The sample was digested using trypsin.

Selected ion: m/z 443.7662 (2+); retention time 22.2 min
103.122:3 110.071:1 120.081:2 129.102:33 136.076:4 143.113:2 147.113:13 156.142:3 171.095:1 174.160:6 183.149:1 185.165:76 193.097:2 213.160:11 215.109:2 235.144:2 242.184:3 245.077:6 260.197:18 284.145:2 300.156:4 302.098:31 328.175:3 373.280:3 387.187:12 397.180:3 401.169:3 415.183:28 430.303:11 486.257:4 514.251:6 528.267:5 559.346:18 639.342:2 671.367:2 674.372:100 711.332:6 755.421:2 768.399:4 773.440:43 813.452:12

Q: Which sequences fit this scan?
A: LVDEGLIK
Posterior probability: 99%

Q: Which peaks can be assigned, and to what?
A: 674.372 [y6], 185.165 [a2], 773.440 [y7], 129.102 [y1-18], 302.098 [int. DEG], 415.183 [int. DEGL], 260.197 [y2], 559.346 [y5], 147.113 [y1], 213.160 [b2], 430.303 [y4], 245.077 [int. DE], 514.251 [b5], 486.257 [a5], 300.156 [int. EGL], 401.169 [int. VDEG], 373.280 [y3]

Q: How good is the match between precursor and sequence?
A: The deviation from the calculated m/z of 443.7658 is +0.8 ppm.